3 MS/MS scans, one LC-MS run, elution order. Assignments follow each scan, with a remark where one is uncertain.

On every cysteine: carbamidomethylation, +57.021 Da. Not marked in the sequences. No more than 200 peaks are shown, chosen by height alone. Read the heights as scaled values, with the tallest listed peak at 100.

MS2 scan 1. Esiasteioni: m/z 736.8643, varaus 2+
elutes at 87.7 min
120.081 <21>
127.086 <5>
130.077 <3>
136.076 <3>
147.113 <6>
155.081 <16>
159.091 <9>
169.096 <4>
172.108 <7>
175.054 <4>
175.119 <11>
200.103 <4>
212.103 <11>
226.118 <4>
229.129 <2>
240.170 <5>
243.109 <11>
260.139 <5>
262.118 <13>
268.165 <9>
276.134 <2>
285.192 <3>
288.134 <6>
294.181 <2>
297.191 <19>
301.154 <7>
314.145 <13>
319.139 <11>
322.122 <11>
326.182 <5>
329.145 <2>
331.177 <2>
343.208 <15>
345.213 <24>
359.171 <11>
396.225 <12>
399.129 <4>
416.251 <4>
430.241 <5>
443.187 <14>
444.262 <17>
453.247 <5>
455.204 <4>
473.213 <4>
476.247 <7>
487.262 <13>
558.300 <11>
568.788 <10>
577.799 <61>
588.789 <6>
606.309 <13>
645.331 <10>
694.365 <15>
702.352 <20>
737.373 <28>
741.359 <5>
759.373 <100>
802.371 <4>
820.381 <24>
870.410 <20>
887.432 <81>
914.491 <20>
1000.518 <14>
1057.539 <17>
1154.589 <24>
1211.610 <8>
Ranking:
* [+43.0058]-AFGPGLQGGSAGSPAR, 80%
Peak identities: 120.081 F immonium, 127.086 int(GP-CO), 155.081 int(GP), 169.096 int(PA), 175.119 y1, 212.103 int(GPG), 229.129 y2-NH3, 243.109 int(QGG), 262.118 b2, 268.165 int(PGL), 319.139 b3, 326.182 y3-NH3, 343.208 y3, 359.171 int(FGPG), 396.225 int(PGLQ), 430.241 y4, 453.247 int(PGLQG), 455.204 b5-H2O, 473.213 b5, 487.262 y5, 558.300 y6, 568.788 y13-H2O^2, 577.799 y13^2, 606.309 y14^2, 645.331 y7, 702.352 y8, 741.359 y9-H2O, 759.373 y9, 870.410 y10-NH3, 887.432 y10, 1000.518 y11, 1057.539 y12, 1154.589 y13, 1211.610 y14

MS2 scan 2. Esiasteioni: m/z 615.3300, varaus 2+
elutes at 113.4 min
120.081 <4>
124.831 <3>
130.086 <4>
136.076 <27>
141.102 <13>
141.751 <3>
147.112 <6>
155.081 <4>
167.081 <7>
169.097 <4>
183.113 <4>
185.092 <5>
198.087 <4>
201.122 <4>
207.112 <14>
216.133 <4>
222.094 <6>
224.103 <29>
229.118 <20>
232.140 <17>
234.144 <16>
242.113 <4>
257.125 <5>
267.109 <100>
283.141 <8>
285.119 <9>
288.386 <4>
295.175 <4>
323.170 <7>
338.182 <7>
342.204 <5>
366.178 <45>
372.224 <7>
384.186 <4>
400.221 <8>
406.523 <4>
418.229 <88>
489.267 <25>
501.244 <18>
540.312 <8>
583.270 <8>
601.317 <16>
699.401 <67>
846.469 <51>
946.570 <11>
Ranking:
* [+43.0058]-GPSVFPLAPSSK, 90%
Modified residues: carbamylation on the N-terminus; Calculated monoisotopic mass: 1228.6452 Da
Peak identities: 120.081 F immonium, 130.086 y1-NH3, 141.102 int(AP-CO), 147.112 y1, 167.081 int(PS-H2O), 169.097 int(AP), 185.092 int(PS), 198.087 b2, 216.133 y2-H2O, 234.144 y2, 257.125 a3, 267.109 b3-H2O, 285.119 b3, 366.178 b4-H2O, 384.186 b4, 400.221 y4-H2O, 418.229 y4, 489.267 y5, 699.401 y7, 846.469 y8

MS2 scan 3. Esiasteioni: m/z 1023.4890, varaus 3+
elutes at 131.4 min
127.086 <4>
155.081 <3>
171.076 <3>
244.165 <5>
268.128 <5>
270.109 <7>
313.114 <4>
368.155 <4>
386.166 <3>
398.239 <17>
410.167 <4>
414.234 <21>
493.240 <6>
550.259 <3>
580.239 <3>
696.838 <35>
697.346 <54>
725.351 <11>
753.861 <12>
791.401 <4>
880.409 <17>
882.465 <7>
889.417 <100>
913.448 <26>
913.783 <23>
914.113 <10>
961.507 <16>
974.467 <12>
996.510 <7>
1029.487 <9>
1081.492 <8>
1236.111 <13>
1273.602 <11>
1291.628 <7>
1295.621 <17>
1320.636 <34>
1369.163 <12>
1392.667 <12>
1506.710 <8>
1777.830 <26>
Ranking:
* GDTGPP[+15.9949]GPQGLQGLP[+15.9949]GTGGPP[+15.9949]GENGKP[+15.9949]GEPGPK, 20%
* GDTGPP[+15.9949]GPQGLQGLP[+15.9949]GTGGPP[+15.9949]GENGKPGEP[+15.9949]GPK, 20%
Same sequence; the site is what is uncertain.
Peak identities, assuming the first: 127.086 int(GP-CO), 155.081 int(GP), 171.076 int(P[+15.9949]G), 244.165 y2, 268.128 int(GPP[+15.9949]), 313.114 b4-H2O, 386.166 int(P[+15.9949]GTGG), 398.239 y4, 410.167 b5-H2O, 493.240 int(PP[+15.9949]GPQ), 550.259 int(PP[+15.9949]GPQG), 580.239 b7-H2O, 696.838 y14^2, 697.346 y7, 725.351 y15^2, 753.861 y16^2, 880.409 y19-H2O^2, 882.465 y9, 889.417 y19^2, 974.467 y21^2, 996.510 y10, 1029.487 y22-H2O^2, 1236.111 y26^2, 1273.602 b14-H2O, 1291.628 b14, 1295.621 y13, 1392.667 y14, 1506.710 y16, 1777.830 y19

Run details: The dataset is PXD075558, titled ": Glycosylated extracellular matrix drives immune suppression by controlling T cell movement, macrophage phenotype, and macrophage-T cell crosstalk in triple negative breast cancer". Taxon: Homo sapiens. Proteins were subjected to digestion with trypsin. The mass spectrometer was Q Exactive.